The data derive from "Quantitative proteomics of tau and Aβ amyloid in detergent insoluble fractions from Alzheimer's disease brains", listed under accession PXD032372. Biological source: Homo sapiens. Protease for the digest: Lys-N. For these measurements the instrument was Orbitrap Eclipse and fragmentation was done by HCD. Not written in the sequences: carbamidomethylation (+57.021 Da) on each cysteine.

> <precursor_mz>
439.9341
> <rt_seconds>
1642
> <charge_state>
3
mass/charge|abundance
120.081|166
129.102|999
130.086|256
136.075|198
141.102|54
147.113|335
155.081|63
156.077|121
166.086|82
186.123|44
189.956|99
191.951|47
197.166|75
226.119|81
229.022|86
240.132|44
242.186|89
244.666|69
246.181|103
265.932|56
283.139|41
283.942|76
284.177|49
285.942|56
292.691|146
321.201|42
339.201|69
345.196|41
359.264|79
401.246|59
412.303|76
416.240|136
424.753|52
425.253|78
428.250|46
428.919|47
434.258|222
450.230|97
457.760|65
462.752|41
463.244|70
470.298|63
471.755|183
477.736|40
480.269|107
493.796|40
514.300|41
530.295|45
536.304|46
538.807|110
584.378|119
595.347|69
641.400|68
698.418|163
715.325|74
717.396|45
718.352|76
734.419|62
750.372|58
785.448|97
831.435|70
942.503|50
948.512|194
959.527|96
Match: KIKYSGGPQIVK
Posterior probability: 99%
Chemical formula: C61H104N16O16
Theoretical neutral mass: 1316.7816 Da
Mass error: -0.9 ppm
Intensity explained: 67%
Bond coverage: 11 of 11
Protein match: Serine/threonine-protein phosphatase 2A 56 kDa regulatory subunit delta isoform (PPP2R5D, Q14738)
Position in protein: 71-82
Peak annotations:
147.11: y1
246.18: y2
359.26: y3
584.38: y5
292.69: y5++
641.40: y6
321.20: y6++
698.42: y7
785.45: y8
948.51: y9
538.81: y10++
595.35: y11++
242.19: b2
339.20: b6++
734.42: b7
416.24: b8++
959.53: b9
480.27: b9++
129.10: y1-H2O
130.09: y1-NH3
470.30: y4-NH3
284.18: y5-NH3++
530.30: y10-NH3++
717.40: b7-NH3
942.50: b9-NH3
471.76: b9-NH3++
434.26: precursor-NH3+++
155.08: int. GP
226.12: int. PQ
283.14: int. GPQ
136.08: immonium Y